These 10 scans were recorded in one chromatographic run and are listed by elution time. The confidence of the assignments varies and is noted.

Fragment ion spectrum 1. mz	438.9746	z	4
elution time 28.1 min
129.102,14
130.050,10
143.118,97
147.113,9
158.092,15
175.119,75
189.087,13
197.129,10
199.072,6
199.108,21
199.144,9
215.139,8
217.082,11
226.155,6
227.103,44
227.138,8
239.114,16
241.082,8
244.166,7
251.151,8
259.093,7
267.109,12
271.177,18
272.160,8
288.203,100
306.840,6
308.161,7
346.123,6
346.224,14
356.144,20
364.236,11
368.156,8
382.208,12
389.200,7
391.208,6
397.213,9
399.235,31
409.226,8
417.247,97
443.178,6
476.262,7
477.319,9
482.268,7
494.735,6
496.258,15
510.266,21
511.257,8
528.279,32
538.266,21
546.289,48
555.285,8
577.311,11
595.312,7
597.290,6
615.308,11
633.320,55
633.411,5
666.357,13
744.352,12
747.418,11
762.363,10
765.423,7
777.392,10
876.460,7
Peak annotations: 288.203 is y2 | 143.118 is a1 | 417.247 is y3 | 175.119 is y1 | 633.320 is y5 | 546.289 is y4 | 227.103 is int. PE | 528.279 is y4-H2O | 399.235 is y3-H2O | 510.266 is a4 | 199.108 is int. PE-CO | 538.266 is b4 | 356.144 is int. PEE | 271.177 is y2-NH3 | 239.114 is int. TH | 496.258 is b8^2 | 158.092 is y1-NH3 | 666.357 is b5 | 189.087 is int. ES-CO | 744.352 is y6-H2O | 267.109 is int. HE | 615.308 is y5-H2O | 217.082 is int. ES | 747.418 is b6-H2O | 762.363 is y6 | 197.129 is int. VP | 368.156 is int. THE | 241.082 is int. EE-H2O | 409.226 is b3 | 272.160 is b2 | 308.161 is y5-H2O^2 | 244.166 is a2 | 765.423 is b6 | 259.093 is int. EE | 346.123 is int. EES | 494.735 is y8^2 | 443.178 is int. PEES | 391.208 is b3-H2O | 199.072 is int. ES-H2O
Putative peptide: [Carbamidomethyl]-ITHEKVPEESEELR
Conf.: 65%
Next best: ITH[Carbamidomethyl]EKVPEESEELR (confidence 5%)
The doubt is over which residue is modified.
Measured neutral mass: 1751.869 Da

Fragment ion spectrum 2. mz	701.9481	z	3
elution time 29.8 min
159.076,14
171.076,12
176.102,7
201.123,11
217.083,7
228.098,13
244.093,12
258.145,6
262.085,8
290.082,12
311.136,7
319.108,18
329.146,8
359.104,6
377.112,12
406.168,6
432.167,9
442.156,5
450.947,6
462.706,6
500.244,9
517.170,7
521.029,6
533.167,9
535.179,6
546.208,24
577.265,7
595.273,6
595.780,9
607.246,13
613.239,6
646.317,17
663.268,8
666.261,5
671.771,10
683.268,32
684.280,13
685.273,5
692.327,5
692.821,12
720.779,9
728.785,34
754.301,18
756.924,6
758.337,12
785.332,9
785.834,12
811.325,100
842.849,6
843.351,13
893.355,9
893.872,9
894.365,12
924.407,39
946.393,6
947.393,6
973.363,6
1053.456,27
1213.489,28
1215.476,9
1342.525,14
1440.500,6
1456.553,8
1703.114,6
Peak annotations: 811.325 is y7 | 924.407 is y8 | 728.785 is y12^2 | 683.268 is y5 | 1213.489 is y10 | 1053.456 is y9 | 546.208 is y4 | 754.301 is y6 | 319.108 is b3 | 1342.525 is y11 | 159.076 is b2 | 607.246 is y10^2 | 244.093 is int. NE | 785.834 is y13^2 M+1 | 377.112 is int. C[Carbamidomethyl]TD | 290.082 is int. EC[Carbamidomethyl] | 671.771 is y11^2 | 785.332 is y13^2 | 533.167 is int. NEC[Carbamidomethyl]E | 432.167 is y3 | 893.355 is y15^2 | 262.085 is int. C[Carbamidomethyl]T | 1456.553 is y12 | 517.170 is b5-H2O | 217.083 is int. TD | 406.168 is y7^2 | 462.706 is y8^2 | 842.849 is y14^2 | 359.104 is int. C[Carbamidomethyl]TD-H2O | 535.179 is b5
Putative peptide: TGC[Carbamidomethyl]TDINEC[Carbamidomethyl]EIGAHNC[Carbamidomethyl]D[Dehydrated]R
Conf.: 90%
Next best: n/a
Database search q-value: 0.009
Measured neutral mass: 2102.822 Da

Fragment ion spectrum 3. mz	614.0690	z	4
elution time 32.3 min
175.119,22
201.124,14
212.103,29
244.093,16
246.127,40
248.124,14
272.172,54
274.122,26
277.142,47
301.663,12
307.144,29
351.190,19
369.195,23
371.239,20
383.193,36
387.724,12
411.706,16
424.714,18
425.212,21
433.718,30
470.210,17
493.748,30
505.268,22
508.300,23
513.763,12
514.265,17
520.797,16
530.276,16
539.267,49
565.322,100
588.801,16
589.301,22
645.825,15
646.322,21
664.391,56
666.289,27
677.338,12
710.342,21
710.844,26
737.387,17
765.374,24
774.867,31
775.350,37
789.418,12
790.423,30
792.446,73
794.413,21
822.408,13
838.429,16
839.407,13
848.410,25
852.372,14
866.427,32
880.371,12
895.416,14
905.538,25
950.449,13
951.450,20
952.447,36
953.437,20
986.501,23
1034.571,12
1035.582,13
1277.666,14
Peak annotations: 565.322 is y5 | 792.446 is y7 | 664.391 is y6 | 272.172 is y2 | 539.267 is b9^2 | 383.193 is b6^2 | 866.427 is b7 | 774.867 is b13^2 | 433.718 is b7^2 | 212.103 is int. PN | 710.844 is b12^2 M+1 | 905.538 is y8 | 848.410 is b7-H2O | 765.374 is b6 | 508.300 is y4 | 175.119 is y1 | 589.301 is b10^2 M+1 | 505.268 is b4 | 710.342 is b12^2 | 425.212 is int. PNVN | 794.413 is y14^2 | 646.322 is b11^2 M+1 | 371.239 is y3 | 351.190 is b2 | 424.714 is b7-H2O^2 | 737.387 is y13-NH3^2 | 244.093 is int. NE | 838.429 is a7 | 588.801 is b10^2 | 645.825 is b11^2 | 1277.666 is y11 | 822.408 is b14-H2O^2 | 1035.582 is y9 M+1 | 301.663 is b5^2 | 1034.571 is y9
Putative peptide: H[Carbamidomethyl]RPGPYTPNVNEEIQVGHVPR
Conf.: 50%
Next best: [Carbamidomethyl]-HRPGPYTPNVNEEIQVGHVPR (confidence 20%)
The doubt is over which residue is modified.
Measured neutral mass: 2452.247 Da

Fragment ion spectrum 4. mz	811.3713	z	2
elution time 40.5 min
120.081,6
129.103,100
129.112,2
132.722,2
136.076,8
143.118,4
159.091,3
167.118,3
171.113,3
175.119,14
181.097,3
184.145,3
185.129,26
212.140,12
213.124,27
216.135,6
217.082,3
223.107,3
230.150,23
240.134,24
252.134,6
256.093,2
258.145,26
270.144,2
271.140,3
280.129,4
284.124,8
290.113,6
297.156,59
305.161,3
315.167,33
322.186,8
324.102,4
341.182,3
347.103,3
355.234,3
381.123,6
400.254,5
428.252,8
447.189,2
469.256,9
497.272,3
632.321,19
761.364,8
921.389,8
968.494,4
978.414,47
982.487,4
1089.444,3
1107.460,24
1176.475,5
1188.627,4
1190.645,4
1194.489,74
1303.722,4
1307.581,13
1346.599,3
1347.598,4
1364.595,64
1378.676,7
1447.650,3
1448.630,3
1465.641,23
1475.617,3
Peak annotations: 129.103 is a1 | 1194.489 is y9 | 1364.595 is y11 | 297.156 is b3-H2O | 978.414 is y7 | 315.167 is b3 | 258.145 is b2 | 240.134 is b2-H2O | 1107.460 is y8 | 230.150 is a2 | 1465.641 is y12 | 632.321 is y4 | 175.119 is y1 | 1307.581 is y10 | 469.256 is y3 | 921.389 is y6 | 428.252 is b4 | 322.186 is y2 | 136.076 is imm. Y | 761.364 is y5 | 120.081 is imm. F | 400.254 is a4 | 1176.475 is y9-H2O | 1347.598 is y11-H2O M+1 | 143.118 is int. GL-CO | 1346.599 is y11-H2O | 217.082 is int. SE | 305.161 is y2-NH3 | 1089.444 is y8-H2O | 1448.630 is y12-NH3 | 347.103 is int. EGC[Carbamidomethyl] | 497.272 is b5-H2O | 171.113 is int. GL
Putative peptide: [Carbamidomethyl]-VTGLSEGC[Carbamidomethyl]EYFFR
Conf.: 80%
Next best: n/a
Measured neutral mass: 1620.728 Da

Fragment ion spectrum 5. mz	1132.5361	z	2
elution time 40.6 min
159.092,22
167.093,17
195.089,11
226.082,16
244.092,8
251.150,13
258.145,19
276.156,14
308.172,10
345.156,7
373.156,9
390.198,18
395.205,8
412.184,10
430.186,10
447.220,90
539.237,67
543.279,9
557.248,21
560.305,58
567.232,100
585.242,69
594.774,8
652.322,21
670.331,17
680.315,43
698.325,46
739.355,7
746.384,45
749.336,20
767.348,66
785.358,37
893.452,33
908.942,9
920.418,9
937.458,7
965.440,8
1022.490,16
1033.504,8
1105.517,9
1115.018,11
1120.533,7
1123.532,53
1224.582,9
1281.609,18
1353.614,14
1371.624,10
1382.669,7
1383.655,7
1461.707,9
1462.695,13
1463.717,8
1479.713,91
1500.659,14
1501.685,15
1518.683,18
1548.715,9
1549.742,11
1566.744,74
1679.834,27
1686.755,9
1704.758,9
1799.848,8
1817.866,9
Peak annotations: 567.232 is b5-H2O | 1479.713 is y13 | 447.220 is y4 | 1566.744 is y14 | 585.242 is b5 | 767.348 is b7-H2O | 560.305 is y5 | 1123.532 is y9 | 698.325 is b6 | 746.384 is y6 | 680.315 is b6-H2O | 785.358 is b7 | 893.452 is y7 | 1679.834 is y15 | 159.092 is imm. W | 557.248 is a5 | 258.145 is y2-H2O | 390.198 is y3 | 1281.609 is y11 | 1518.683 is b14 | 167.093 is int. GH-CO | 670.331 is a6 | 226.082 is b2-H2O | 1022.490 is y8 | 276.156 is y2 | 1353.614 is b13-H2O | 1462.695 is y13-NH3 | 251.150 is int. HL | 195.089 is int. GH | 1371.624 is b13 | 308.172 is int. GHL | 1461.707 is y13-H2O | 1817.866 is b16 | 1686.755 is b15-H2O | 1224.582 is y10 | 908.942 is y16^2 | 543.279 is y5-NH3 | 1704.758 is b15 | 965.440 is b9-H2O | 1799.848 is b16-H2O | 244.092 is b2 | 395.205 is int. GHLS | 1382.669 is y12 | 937.458 is y17^2
Putative peptide: [Carbamidomethyl]-EGFGHLSPTGTTEFWLGNEK
Conf.: 55%
Next best: E[Carbamidomethyl]GFGHLSPTGTTEFWLGNEK (confidence 10%)
The doubt is over which residue is modified.
Measured neutral mass: 2263.058 Da

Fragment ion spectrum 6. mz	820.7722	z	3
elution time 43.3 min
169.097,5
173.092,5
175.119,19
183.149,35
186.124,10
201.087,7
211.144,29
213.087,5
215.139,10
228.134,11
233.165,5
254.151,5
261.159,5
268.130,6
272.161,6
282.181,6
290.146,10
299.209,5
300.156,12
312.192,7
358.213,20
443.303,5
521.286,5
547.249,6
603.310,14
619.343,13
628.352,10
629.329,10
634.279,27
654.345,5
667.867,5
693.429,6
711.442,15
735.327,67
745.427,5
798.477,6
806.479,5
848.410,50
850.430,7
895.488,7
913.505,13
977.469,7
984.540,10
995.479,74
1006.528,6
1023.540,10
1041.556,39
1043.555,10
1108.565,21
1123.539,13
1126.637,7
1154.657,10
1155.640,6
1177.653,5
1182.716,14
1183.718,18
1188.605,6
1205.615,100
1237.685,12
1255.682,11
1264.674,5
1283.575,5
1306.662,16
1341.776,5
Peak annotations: 1205.615 is y10 | 995.479 is y8 | 735.327 is y6 | 848.410 is y7 | 1041.556 is b10 | 183.149 is int. PL-CO | 211.144 is int. PL | 634.279 is y5 | 1108.565 is y9 | 358.213 is int. PLF | 175.119 is y1 | 1306.662 is y11 | 711.442 is b6 | 603.310 is y10^2 | 619.343 is b12-H2O^2 | 913.505 is b8 | 300.156 is b3 | 1237.685 is b12-H2O | 1255.682 is b12 | 1023.540 is b10-H2O | 215.139 is int. IT | 628.352 is b12^2 | 1154.657 is b11 | 984.540 is b9 | 290.146 is y2 | 895.488 is b8-H2O | 977.469 is y8-H2O | 201.087 is b2 | 312.192 is int. ITP | 1188.605 is y10-NH3 | 272.161 is a3 | 798.477 is b7 | 547.249 is y4 | 693.429 is b6-H2O | 233.165 is int. LF-CO | 667.867 is b13-H2O^2 | 299.209 is int. LK[Carbamidomethyl] | 173.092 is a2 | 521.286 is b10^2 | 261.159 is int. LF
Putative peptide: EAVLK[Carbamidomethyl]LSDAGITPLFLTSQEDR
Conf.: 70%
Next best: n/a
Measured neutral mass: 2459.295 Da

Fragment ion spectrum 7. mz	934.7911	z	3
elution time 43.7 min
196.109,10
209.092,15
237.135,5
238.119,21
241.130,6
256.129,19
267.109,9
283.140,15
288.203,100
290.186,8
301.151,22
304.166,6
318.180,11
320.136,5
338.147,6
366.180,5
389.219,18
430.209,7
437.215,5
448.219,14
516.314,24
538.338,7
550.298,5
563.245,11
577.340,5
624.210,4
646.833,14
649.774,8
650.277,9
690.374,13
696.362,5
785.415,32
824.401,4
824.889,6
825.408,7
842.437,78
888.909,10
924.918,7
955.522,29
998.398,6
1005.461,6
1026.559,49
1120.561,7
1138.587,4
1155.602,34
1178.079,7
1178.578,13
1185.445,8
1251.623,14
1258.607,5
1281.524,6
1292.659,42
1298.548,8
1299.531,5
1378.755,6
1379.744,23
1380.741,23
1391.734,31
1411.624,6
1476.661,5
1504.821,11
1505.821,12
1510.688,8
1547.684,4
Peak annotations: 288.203 is y2 | 842.437 is y8 | 1026.559 is y10 | 1292.659 is y12 | 1155.602 is y11 | 785.415 is y7 | 1391.734 is y13 | 955.522 is y9 | 516.314 is y4 | 301.151 is b2 | 283.140 is b2-H2O | 646.833 is y12^2 | 448.219 is b3 | 1178.578 is y21^2 M+1 | 1505.821 is y14 M+1 | 563.245 is b4 | 1504.821 is y14 | 888.909 is b14^2 | 650.277 is b5 | 267.109 is int. HE | 1298.548 is b10 | 1510.688 is b12 | 649.774 is b10^2 | 430.209 is b3-H2O | 1178.079 is y21^2 | 1120.561 is y20^2 | 825.408 is y8-NH3 | 338.147 is int. HEA | 1411.624 is b11 | 1281.524 is b10-NH3 | 237.135 is int. VH | 437.215 is int. VHEA | 366.180 is int. VHE | 320.136 is int. HEA-H2O | 696.362 is y13^2
Putative peptide: [Carbamidomethyl]-DKFDSC[Carbamidomethyl]NFNLIVHEAIGPGDLDLR
Conf.: 50%
Next best: DK[Carbamidomethyl]FDSC[Carbamidomethyl]NFNLIVHEAIGPGDLDLR (confidence 15%); D[Carbamidomethyl]KFDSC[Carbamidomethyl]NFNLIVHEAIGPGDLDLR (confidence 5%)
The doubt is over which residue is modified.
Measured neutral mass: 2801.351 Da

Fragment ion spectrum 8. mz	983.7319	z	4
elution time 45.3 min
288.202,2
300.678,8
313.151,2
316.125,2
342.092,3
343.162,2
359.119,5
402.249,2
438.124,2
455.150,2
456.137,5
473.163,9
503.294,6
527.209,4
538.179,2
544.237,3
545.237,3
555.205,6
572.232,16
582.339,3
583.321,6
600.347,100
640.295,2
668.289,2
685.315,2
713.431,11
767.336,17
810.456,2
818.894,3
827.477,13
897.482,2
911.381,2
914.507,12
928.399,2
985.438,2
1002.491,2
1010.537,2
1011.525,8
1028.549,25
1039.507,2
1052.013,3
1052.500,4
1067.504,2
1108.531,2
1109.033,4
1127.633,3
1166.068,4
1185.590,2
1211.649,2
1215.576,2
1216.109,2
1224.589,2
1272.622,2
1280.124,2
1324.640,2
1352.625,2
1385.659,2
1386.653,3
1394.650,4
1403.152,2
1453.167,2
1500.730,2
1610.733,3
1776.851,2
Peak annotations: 600.347 is y5 | 1028.549 is y9 | 572.232 is b5 | 827.477 is y7 | 914.507 is y8 | 713.431 is y6 | 473.163 is b4 | 300.678 is y5^2 | 1011.525 is y9-NH3 | 583.321 is y5-NH3 | 503.294 is y4 | 555.205 is b5-NH3 | 359.119 is b3 | 456.137 is b4-NH3 | 342.092 is b3-NH3 | 544.237 is a5 | 582.339 is y5-H2O | 668.289 is b6-NH3 | 1010.537 is y9-H2O | 1215.576 is b31^3 | 928.399 is b8 | 685.315 is b6 | 402.249 is y3 | 313.151 is int. PTN | 316.125 is int. NSN | 897.482 is y8-NH3 | 343.162 is int. ENV | 1211.649 is y11-NH3 | 455.150 is b4-H2O | 1403.152 is b23^2 | 288.202 is y2 | 911.381 is b8-NH3 | 1352.625 is b22^2
Putative peptide: DNENVINEFSSELEKH[Carbamidomethyl]QLYIDETVNSNIPTNLR
Conf.: 25%
Next best: n/a
Measured neutral mass: 3930.898 Da

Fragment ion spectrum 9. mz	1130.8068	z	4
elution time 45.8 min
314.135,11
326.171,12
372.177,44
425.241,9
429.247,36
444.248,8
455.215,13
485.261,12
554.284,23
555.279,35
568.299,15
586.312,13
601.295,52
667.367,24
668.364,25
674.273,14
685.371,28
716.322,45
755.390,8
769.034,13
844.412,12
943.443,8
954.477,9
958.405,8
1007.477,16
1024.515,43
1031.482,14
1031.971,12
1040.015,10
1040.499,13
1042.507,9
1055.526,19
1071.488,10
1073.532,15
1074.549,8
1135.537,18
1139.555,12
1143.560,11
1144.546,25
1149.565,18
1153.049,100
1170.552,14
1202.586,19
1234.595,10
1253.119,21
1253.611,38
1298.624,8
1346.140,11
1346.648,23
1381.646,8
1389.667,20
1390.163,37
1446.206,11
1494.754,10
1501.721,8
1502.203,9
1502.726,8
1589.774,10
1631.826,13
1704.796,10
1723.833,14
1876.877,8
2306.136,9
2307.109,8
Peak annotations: 1153.049 is y20^2 | 601.295 is y6 | 716.322 is y7 | 372.177 is b3 | 1253.611 is y22^2 M+1 | 1390.163 is y24^2 M+1 | 429.247 is y4 | 555.279 is int. PESLQ | 685.371 is b6 | 668.364 is int. PESLQL | 1144.546 is y20-NH3^2 | 667.367 is b6-H2O | 1346.648 is y23^2 M+1 | 1253.119 is y22^2 | 1389.667 is y24^2 | 1055.526 is b10-H2O | 1202.586 is y21^2 | 1135.537 is y10 | 1007.477 is y9 | 1073.532 is b10 | 568.299 is b5-H2O | 1031.482 is y18-NH3^2 | 769.034 is y20^3 | 586.312 is b5 | 1631.826 is y14 | 485.261 is b4 | 844.412 is y8 | 326.171 is int. VPE | 1446.206 is y25^2 | 314.135 is int. PES | 1346.140 is y23^2 | 1494.754 is y13 | 1234.595 is y11 | 1040.015 is y18^2 | 954.477 is b9-H2O | 1501.721 is y26-NH3^2 | 1876.877 is y16-NH3
Putative peptide: LEELTVTDATPESLQLSWTVPEGQFDHFLVQYKN[Deamidated]GDGQPK selected as M+2
Conf.: 90%
Next best: n/a
Measured neutral mass: 4519.198 Da (M+2 peak)

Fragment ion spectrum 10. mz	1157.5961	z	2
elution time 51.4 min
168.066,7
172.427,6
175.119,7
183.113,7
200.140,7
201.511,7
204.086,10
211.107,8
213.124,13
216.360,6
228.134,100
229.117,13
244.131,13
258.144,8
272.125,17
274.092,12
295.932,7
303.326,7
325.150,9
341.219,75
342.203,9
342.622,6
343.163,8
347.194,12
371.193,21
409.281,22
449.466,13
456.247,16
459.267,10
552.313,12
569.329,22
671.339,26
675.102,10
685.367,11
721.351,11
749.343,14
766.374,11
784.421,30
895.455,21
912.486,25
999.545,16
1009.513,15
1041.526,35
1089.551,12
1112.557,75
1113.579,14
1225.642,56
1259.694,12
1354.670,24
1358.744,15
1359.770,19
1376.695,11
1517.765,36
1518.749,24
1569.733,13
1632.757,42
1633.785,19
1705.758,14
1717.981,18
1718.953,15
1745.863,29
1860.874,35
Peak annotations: 228.134 is b2 | 1112.557 is y10 | 341.219 is b3 | 1225.642 is y11 | 1632.757 is y14 | 1517.765 is y13 | 1860.874 is y16 | 1041.526 is y9 | 784.421 is y7 | 1745.863 is y15 | 671.339 is y6 | 912.486 is y8 | 1354.670 is y12 | 569.329 is b5 | 371.193 is int. EQL | 895.455 is y8-NH3 | 456.247 is int. NLLD | 229.117 is int. LD | 552.313 is b5-NH3 | 347.194 is y3 | 1089.551 is b9 | 342.203 is int. LLD | 325.150 is int. LD[Dehydrated]N | 258.144 is y2-H2O | 211.107 is b2-NH3 | 200.140 is a2
Putative peptide: LNLLDLDYELAEQLD[Dehydrated]NIAEK
Conf.: 85%
Next best: n/a
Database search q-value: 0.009
Measured neutral mass: 2313.178 Da

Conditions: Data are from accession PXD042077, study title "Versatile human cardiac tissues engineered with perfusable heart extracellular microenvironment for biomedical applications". Material from Sus scrofa domesticus was analysed. Recorded for this sample: material: decellularized heart extracellular matrix hydrogel. enzyme=trypsin. Data were collected with HCD fragmentation on Q Exactive HF.